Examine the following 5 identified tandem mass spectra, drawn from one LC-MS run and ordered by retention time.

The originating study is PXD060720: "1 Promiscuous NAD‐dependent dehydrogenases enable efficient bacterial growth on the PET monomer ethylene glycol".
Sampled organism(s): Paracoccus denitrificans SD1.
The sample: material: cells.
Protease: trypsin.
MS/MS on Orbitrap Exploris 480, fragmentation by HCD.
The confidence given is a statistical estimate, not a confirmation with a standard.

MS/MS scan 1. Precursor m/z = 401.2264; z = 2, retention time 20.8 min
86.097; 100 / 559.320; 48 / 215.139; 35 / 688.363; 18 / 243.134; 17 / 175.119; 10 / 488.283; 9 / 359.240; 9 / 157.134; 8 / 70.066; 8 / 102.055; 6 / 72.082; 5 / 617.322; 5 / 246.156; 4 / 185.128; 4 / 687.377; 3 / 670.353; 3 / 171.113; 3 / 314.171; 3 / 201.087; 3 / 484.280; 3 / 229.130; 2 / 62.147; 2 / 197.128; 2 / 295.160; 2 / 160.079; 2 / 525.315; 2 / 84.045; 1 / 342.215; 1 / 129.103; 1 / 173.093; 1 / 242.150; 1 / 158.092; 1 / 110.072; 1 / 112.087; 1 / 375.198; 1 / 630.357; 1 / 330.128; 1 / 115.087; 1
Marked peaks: 175.119: y1 +R; 246.156: y2 +A; 359.240: y3 +I; 488.283: y4 +E; 559.320: y5 +A; 688.363: y6 +E; 243.134: b2 +LE; 314.171: b3 +A; 158.092: y1-NH3; 229.130: y2-NH3; 342.215: y3-NH3; 670.353: y6-H2O; 215.139: a2; 157.134: int(IA-CO); 173.093: int(EA-CO); 185.128: int(IA); 201.087: int(EA); 330.128: int(EAE); 84.045: Imm-E-H2O; 86.097: Imm-L/I; 102.055: Imm-E; 112.087: Imm-R-NH3
Likeliest peptide: LEAEIAR
Confidence: 98%
Probable second peptide in the scan: IGAAIAER, charge 2, m/z 400.73; its peaks: 171.113: b2; 242.150: b3; 375.198: y3; 630.357: y6; 687.377: y7

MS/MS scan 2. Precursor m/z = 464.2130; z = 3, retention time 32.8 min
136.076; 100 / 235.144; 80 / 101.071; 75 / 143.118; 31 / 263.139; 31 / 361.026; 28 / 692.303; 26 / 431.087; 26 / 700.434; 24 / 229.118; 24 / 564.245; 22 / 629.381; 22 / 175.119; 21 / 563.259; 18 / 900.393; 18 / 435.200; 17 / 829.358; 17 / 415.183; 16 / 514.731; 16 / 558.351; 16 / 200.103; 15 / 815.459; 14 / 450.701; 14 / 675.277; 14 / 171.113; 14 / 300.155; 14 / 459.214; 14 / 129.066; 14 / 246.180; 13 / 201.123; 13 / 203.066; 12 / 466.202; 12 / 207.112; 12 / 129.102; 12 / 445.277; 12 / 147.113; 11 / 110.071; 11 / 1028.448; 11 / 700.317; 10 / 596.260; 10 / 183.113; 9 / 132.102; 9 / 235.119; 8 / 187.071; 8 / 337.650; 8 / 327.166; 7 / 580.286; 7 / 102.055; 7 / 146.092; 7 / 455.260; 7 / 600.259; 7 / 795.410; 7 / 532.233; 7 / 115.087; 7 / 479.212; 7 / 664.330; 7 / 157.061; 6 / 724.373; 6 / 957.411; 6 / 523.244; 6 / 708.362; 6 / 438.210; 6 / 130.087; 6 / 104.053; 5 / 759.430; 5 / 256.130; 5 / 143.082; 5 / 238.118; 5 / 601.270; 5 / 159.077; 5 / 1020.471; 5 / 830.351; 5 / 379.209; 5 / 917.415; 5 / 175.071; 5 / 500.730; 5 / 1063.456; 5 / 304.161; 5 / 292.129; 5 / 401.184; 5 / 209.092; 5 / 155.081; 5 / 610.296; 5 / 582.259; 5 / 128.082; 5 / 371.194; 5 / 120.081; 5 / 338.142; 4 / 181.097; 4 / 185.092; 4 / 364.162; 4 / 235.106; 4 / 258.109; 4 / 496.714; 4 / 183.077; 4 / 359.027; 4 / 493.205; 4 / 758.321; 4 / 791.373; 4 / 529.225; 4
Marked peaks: 175.119: y1 +R; 304.161: y2 +E; 435.200: y3 +M; 564.245: y4 +E; 692.303: y5 +Q; 791.373: y6 +V; 1020.471: y9 +SAA; 203.066: b2 +SD; 529.225: b6; 600.259: b7 +A; 675.277: y5-NH3; 337.650: y5-H2O(2+); 338.142: y5-NH3(2+); 582.259: b7-H2O; 175.071: a2; 101.071: Imm-Q; 102.055: Imm-E; 104.053: Imm-M
Likeliest peptide: SDAPSAAVQEMER
Confidence: 90%
Probable second peptide in the scan: LDAAIAQVK, charge 2, m/z 464.78; its peaks: 147.113: y1; 229.118: b2; 246.180: y2; 300.155: b3; 371.194: b4; 445.277: y4; 700.434: y7; 815.459: y8

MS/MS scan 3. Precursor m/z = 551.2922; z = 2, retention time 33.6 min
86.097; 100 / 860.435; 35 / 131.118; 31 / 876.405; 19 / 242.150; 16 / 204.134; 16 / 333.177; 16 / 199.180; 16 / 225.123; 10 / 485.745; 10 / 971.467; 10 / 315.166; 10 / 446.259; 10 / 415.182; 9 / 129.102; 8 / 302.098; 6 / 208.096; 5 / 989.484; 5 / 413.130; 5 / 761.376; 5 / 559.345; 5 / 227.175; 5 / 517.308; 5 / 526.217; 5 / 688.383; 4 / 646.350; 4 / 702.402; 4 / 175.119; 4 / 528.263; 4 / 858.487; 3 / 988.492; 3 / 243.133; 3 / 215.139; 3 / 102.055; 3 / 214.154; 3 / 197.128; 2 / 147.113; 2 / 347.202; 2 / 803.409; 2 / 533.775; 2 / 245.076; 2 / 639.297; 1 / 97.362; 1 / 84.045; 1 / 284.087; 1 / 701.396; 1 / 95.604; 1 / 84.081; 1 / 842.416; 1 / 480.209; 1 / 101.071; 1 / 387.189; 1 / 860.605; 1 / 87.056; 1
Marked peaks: 147.113: y1 +K; 204.134: y2 +G; 333.177: y3 +E; 446.259: y4 +I; 559.345: y5 +L; 688.383: y6 +E; 803.409: y7 +D; 860.435: y8 +G; 988.492: y9 +Q; 242.150: b2 +LQ; 129.102: y1-H2O; 315.166: y3-H2O; 842.416: y8-H2O; 971.467: y9-NH3; 485.745: y9-H2O(2+); 225.123: b2-NH3; 526.217: b5-NH3; 639.297: b6-NH3; 214.154: a2; 199.180: int(LI-CO); 215.139: int(EL-CO); 227.175: int(LI); 243.133: int(EL); 245.076: int(DE); 284.087: int(GDE-H2O); 302.098: int(GDE); 415.182: int(GDEL); 84.045: Imm-E-H2O; 84.081: Imm-K-NH3; 86.097: Imm-L/I; 101.071: Imm-Q; 102.055: Imm-E
Likeliest peptide: LQGDELIEGK
Confidence: 99%

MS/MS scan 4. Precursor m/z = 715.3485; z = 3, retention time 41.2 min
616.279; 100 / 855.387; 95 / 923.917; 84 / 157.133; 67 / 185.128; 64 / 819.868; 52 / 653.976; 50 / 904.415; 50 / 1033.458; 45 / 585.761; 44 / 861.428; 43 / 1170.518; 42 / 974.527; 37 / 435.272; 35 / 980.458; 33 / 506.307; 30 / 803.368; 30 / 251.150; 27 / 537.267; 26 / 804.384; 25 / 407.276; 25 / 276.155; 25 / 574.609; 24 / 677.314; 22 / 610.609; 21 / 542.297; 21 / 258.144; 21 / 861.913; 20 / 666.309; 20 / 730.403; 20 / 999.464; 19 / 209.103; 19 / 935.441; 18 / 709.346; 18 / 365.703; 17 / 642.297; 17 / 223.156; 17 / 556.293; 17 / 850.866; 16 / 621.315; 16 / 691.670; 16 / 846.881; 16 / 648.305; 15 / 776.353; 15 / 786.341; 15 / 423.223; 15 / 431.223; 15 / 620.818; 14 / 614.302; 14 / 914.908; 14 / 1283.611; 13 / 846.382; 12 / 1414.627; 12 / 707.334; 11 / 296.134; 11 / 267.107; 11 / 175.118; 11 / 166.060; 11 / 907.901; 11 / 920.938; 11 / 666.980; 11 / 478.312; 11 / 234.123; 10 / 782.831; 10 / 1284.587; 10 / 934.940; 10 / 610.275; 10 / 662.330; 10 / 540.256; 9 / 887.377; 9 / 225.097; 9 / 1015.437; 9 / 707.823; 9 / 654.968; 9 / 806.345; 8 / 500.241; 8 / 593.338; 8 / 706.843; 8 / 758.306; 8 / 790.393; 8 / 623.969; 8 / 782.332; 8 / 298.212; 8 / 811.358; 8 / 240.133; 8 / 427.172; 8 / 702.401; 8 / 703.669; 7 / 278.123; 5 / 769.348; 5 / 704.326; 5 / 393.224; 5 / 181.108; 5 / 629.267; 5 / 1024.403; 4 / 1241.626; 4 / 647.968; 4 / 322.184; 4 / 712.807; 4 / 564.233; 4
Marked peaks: 276.155: y2 +EK; 423.223: y3 +F; 537.267: y4 +N; 666.309: y5 +E; 803.368: y6 +H; 904.415: y7 +T; 1033.458: y8 +E; 1170.518: y9 +H; 585.761: y9(2+); 1283.611: y10 +L; 642.297: y10(2+); 1414.627: y11 +M; 707.823: y11(2+); 776.353: y12(2+) +H; 819.868: y13(2+) +S; 855.387: y14(2+) +A; 923.917: y15(2+) +H; 616.279: y15(3+); 980.458: y16(2+) +L; 653.976: y16(3+); 691.670: y17(3+) +L; 185.128: b2 +AL; 298.212: b3 +L; 435.272: b4 +H; 506.307: b5 +A; 593.338: b6 +S; 730.403: b7 +H; 365.703: b7(2+); 431.223: b8(2+) +M; 974.527: b9 +L; 556.293: b10(2+) +H; 620.818: b11(2+) +E; 804.384: b14(2+) +THE; 934.940: b16(2+) +NF; 999.464: b17(2+) +E; 258.144: y2-H2O; 786.341: y6-NH3; 1015.437: y8-H2O; 811.358: y13-NH3(2+); 846.382: y14-H2O(2+); 846.881: y14-NH3(2+); 914.908: y15-H2O(2+); 662.330: b12-H2O(2+); 157.133: a2; 407.276: a4; 478.312: a5; 702.401: a7; 709.346: parent-H2O(3+); 181.108: int(HA-CO); 209.103: int(HA); 223.156: int(LH-CO); 225.097: int(SH); 251.150: int(LH); 267.107: int(HE); 278.123: int(HAS-H2O); 296.134: int(HAS); 322.184: int(LHA); 427.172: int(ASHM); 621.315: b11(2+)+i; 935.441: b16(2+)+i
Likeliest peptide: ALLHASHMLHETHENFEK
Confidence: 99%

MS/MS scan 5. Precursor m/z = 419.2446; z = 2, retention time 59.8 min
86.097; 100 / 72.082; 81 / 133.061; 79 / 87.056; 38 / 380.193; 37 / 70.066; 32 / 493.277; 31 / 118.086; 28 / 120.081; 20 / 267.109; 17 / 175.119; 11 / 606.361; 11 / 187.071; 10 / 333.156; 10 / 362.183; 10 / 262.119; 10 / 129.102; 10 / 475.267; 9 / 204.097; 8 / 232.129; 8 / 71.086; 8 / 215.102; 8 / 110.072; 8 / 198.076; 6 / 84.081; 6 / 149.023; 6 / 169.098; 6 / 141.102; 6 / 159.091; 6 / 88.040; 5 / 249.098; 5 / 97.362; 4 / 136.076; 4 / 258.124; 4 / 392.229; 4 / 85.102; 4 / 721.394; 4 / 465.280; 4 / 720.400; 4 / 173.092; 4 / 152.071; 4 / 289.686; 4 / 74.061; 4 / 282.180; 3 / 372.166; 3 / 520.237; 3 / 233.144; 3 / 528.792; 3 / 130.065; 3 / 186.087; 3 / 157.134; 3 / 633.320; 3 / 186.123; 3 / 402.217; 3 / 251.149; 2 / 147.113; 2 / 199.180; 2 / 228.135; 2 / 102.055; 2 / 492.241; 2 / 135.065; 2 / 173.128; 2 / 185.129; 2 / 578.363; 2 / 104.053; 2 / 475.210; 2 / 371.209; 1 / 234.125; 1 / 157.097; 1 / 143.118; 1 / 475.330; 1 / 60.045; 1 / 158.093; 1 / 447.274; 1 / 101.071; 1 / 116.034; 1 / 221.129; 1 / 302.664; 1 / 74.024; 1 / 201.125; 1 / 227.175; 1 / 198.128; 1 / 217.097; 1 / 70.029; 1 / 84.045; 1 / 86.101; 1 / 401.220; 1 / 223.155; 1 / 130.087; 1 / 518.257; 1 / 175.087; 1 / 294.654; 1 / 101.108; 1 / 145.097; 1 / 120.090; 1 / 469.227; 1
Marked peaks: 118.086: y1 +V; 232.129: y2 +N; 267.109: b2 +EH; 380.193: b3 +L; 493.277: b4 +L; 606.361: b5 +L; 720.400: b6 +N; 215.102: y2-NH3; 249.098: b2-H2O; 362.183: b3-H2O; 475.267: b4-H2O; 102.055: a1; 465.280: a4; 578.363: a5; 199.180: int(LL-CO); 223.155: int(HL-CO); 227.175: int(LL); 228.135: int(LN); 251.149: int(HL); 72.082: Imm-V; 84.045: Imm-E-H2O; 86.097: Imm-L/I; 87.056: Imm-N; 110.072: Imm-H
Likeliest peptide: EHLLLNV
Confidence: 98%